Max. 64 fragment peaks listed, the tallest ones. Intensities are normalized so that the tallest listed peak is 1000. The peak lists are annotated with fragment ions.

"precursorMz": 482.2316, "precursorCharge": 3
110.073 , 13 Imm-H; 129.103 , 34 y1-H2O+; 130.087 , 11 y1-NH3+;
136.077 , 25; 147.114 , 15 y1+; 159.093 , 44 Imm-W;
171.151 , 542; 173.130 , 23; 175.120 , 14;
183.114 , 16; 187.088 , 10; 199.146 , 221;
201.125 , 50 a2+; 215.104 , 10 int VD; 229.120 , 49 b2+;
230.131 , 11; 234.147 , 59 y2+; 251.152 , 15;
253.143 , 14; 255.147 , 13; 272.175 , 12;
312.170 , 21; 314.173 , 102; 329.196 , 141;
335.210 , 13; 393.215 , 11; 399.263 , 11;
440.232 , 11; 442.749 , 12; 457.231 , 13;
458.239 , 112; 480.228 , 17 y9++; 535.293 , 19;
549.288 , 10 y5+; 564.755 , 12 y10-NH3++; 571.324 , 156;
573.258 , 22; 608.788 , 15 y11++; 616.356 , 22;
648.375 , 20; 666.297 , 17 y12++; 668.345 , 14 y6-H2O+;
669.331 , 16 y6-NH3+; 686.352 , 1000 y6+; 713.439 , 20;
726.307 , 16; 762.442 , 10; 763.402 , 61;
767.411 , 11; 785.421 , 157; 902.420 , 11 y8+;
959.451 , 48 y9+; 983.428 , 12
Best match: IDAWGSEHTVDSK
Est. probability: 99%
Elemental formula: C62H93N17O23
Monoisotopic mass: 1443.6630 Da
From protein: Carbonic anhydrase 5B, mitochondrial (CA5B, Q9Y2D0)
Location: 136-148
Measured neutral mass: 1443.673 Da
Residues the ladder does not order: A3-W4, S6-E7, T9-D11

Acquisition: Material from Homo sapiens was analysed. Frag. method: HCD.